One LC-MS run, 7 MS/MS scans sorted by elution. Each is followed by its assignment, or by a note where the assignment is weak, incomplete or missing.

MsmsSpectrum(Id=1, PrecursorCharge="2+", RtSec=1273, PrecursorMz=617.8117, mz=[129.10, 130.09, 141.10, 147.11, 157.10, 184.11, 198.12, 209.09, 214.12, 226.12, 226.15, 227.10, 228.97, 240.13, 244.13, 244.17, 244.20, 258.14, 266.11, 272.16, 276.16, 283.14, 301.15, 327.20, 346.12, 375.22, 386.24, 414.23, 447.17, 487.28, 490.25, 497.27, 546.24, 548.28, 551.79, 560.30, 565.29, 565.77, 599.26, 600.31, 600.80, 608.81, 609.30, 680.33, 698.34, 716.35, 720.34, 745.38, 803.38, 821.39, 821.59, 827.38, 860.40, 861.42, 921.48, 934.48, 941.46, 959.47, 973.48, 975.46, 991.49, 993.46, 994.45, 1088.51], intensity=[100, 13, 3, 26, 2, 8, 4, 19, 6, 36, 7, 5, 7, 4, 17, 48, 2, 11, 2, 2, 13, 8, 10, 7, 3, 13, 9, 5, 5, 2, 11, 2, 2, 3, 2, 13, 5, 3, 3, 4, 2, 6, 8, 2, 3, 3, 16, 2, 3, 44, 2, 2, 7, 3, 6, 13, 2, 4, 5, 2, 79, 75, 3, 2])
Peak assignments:
mz,ion
129.10,y1-H2O+
130.09,y1-NH3+
147.11,y1+
226.12,b2-H2O+
227.10,b2-NH3+
244.13,b2+
258.14,y2-H2O+
276.16,y2+
283.14,b3-H2O+
301.15,b3+
375.22,y3+
386.24,a4+
414.23,b4+
447.17,internal STE[+14.0157]D
490.25,y4+
551.79,y10-NH3++
560.30,y10++
608.81,p-H2O++
609.30,p-NH3++
716.35,y6-H2O+
745.38,b7+
803.38,y7-H2O+
821.39,y7+
860.40,b8+
934.48,y8+
941.46,b9-H2O+
959.47,b9+
973.48,y9-H2O+
991.49,y9+
1088.51,b10+
Best hit: DKGLSTE[+14.0157]DVEK, probability 80%; alternatively something unlisted, probability 20%
Observed mass: 1233.609 Da

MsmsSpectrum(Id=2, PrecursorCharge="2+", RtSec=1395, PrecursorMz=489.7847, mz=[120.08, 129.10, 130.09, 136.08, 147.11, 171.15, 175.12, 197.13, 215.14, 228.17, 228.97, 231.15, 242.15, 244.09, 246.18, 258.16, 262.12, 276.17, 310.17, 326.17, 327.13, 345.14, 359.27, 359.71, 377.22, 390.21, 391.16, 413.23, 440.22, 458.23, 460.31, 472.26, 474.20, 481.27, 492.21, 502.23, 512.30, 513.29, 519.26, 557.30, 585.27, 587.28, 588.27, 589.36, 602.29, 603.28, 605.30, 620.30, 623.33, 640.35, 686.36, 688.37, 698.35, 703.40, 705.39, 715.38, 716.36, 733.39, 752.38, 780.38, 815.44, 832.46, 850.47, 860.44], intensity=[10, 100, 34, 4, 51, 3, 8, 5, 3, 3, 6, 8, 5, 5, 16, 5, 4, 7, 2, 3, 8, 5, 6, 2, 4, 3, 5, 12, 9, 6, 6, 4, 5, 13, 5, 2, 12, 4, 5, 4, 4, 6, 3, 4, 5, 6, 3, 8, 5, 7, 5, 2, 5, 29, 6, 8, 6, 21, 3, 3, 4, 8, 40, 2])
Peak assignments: no assignments
Best hit: no peptide assigned
Observed mass: 977.555 Da

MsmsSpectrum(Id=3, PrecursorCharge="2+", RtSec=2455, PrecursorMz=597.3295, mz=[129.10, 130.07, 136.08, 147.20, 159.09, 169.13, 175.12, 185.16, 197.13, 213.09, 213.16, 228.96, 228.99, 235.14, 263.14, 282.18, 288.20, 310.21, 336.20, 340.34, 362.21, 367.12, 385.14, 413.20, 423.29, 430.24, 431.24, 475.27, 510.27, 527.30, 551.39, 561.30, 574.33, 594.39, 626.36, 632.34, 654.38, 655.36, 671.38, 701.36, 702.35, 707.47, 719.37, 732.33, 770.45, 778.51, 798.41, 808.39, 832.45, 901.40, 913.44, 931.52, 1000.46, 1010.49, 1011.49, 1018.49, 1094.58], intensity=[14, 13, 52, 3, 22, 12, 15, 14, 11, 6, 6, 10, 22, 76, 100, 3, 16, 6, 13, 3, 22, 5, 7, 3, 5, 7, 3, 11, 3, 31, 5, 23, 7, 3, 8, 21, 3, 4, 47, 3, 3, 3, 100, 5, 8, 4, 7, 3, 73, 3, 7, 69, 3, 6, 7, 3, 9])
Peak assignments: no assignments
Best hit: no confident match
Observed mass: 1192.644 Da

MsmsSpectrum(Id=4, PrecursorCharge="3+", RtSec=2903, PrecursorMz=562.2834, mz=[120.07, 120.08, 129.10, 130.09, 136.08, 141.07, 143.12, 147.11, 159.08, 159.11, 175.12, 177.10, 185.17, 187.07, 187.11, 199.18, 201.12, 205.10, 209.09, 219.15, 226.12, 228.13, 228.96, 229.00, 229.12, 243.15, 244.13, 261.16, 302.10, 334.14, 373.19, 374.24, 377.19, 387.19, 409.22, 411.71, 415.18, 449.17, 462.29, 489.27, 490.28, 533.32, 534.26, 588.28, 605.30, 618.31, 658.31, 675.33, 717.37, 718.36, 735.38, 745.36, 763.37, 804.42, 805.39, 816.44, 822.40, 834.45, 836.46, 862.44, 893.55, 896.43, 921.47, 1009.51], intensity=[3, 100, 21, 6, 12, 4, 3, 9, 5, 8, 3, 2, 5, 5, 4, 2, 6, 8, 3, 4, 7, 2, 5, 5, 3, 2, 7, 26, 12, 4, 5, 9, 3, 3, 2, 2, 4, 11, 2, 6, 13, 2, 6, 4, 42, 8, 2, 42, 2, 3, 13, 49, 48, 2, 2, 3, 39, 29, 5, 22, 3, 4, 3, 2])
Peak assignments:
mz,ion
120.08,imm F
129.10,y1-H2O+
130.09,y1-NH3+
136.08,imm Y
141.07,internal AS-H2O
147.11,y1+
159.08,internal AS
159.11,internal SV-CO
177.10,internal FG-CO
187.07,internal DA
187.11,internal SV
201.12,internal LD-CO
205.10,internal FG
228.13,internal IN
229.12,internal LD
243.15,y2-H2O+
244.13,y2-NH3+
261.16,y2+
302.10,internal GED
334.14,internal FGE
373.19,b7-H2O++
374.24,y3+
377.19,b3+
387.19,internal LDAS
411.71,y7++
415.18,internal GEDI
449.17,internal FGED
489.27,y4+
490.28,b4+
588.28,b5-NH3+
605.30,b5+
618.31,y5+
675.33,y6+
735.38,a7+
745.36,b7-H2O+
763.37,b7+
822.40,y7+
834.45,a8+
862.44,b8+
921.47,y8+
1009.51,b9+
Best hit: RYGLDASVFGEDINK at M+1, probability 99%
Mods: none | Formula: C74H114N20O25 | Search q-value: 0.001 | Observed mass: 1683.828 Da (M+1 peak) | Stretches of unproven order: R1-G3, A6-S7

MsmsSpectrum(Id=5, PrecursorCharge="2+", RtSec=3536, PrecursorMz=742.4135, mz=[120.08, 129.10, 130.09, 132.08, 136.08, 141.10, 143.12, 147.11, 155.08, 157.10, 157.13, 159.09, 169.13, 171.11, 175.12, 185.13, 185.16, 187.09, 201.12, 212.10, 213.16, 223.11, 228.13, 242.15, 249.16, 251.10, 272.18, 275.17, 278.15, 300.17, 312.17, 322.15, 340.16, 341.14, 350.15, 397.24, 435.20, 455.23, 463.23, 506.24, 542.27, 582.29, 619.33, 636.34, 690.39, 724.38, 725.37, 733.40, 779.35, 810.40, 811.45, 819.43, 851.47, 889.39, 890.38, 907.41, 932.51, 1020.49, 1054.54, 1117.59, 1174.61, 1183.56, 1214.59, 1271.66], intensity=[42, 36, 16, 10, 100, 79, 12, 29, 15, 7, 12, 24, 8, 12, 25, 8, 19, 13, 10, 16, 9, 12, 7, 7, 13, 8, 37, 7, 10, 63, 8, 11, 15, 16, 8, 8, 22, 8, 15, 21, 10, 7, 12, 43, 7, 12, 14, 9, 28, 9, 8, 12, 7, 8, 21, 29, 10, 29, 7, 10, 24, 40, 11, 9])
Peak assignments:
mz,ion
129.10,y1-H2O+
130.09,y1-NH3+
147.11,y1+
185.16,a2+
213.16,b2+
278.15,y2+
636.34,y13++
690.39,y6+
733.40,p-H2O++
819.43,y7+
932.51,y8+
1117.59,y11+
1174.61,y12+
1271.66,y13+
Best hit: IVPGGGAIEVELAMK, probability 99%
Mods: none | Formula: C66H114N16O20S | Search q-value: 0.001 | Observed mass: 1482.812 Da | Stretches of unproven order: I1-V2, G5-A7, V10-A13

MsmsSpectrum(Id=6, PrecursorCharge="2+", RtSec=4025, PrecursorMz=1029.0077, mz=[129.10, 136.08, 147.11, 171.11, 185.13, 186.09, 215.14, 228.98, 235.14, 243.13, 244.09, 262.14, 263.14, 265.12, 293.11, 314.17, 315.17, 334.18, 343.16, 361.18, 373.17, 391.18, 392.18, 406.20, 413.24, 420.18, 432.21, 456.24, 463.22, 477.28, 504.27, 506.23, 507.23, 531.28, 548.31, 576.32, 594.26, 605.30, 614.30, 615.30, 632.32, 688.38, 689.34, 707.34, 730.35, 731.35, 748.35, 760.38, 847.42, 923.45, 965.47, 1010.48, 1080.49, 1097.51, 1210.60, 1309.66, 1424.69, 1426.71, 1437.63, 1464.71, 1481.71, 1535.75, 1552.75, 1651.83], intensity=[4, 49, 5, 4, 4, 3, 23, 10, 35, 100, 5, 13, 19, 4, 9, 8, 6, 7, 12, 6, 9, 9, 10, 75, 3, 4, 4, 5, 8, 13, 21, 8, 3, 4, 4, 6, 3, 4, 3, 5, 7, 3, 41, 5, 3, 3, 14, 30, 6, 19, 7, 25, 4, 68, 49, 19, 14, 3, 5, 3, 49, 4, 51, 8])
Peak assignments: no assignments
Best hit: no peptide assigned
Observed mass: 2056.001 Da

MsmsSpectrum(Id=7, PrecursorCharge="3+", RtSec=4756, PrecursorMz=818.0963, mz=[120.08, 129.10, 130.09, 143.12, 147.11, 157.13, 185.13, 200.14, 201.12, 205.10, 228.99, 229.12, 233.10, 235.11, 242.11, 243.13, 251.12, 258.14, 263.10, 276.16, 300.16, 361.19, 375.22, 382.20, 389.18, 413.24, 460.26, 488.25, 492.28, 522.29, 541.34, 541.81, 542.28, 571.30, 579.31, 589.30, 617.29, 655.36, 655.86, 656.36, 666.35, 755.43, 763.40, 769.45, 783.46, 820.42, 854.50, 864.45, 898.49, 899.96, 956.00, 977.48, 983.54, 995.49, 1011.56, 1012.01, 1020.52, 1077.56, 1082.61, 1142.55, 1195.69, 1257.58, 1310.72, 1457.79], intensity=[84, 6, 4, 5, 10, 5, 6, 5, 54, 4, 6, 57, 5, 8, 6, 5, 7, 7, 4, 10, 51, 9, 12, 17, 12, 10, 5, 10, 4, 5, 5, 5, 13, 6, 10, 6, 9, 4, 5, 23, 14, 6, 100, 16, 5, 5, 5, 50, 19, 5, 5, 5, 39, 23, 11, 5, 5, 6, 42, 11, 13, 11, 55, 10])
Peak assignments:
mz,ion
120.08,imm F
129.10,y1-H2O+
130.09,y1-NH3+
147.11,y1+
201.12,a2+
205.10,internal GF
229.12,b2+
233.10,internal MT
242.11,internal PSG
243.13,internal E[+14.0157]V
258.14,y2-H2O+
276.16,y2+
375.22,y3+
382.20,y7++
389.18,internal PSGF
413.24,internal E[+14.0157]VLG
488.25,internal PSGFV
522.29,y4+
579.31,y5+
617.29,internal PSGFVE
655.86,b12++
666.35,y6+
763.40,y7+
864.45,y8+
977.48,y9-H2O+
995.49,y9+
1142.55,y10+
1310.72,b12+
1457.79,b13+
Best hit: DLSLE[+14.0157]LGRE[+14.0157]VLGFMTPSGFVEK, probability 35%; alternatively DLSLELGR[+14.0157]E[+14.0157]VLGFMTPSGFVEK, probability 25%; alternatively D[+14.0157]LSLELGRE[+14.0157]VLGFMTPSGFVEK, probability 10%; alternatively DLSLE[+14.0157]LGR[+14.0157]EVLGFMTPSGFVEK, probability 5%; alternatively something unlisted, probability 25%
Same sequence; the site is what is uncertain.
Observed mass: 2451.267 Da

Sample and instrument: The sample: organism: Metallosphaera javensis; material: whole cells; treatment: none (host monoculture). Protease used: trypsin. These are HCD spectra acquired on Orbitrap Exploris 480.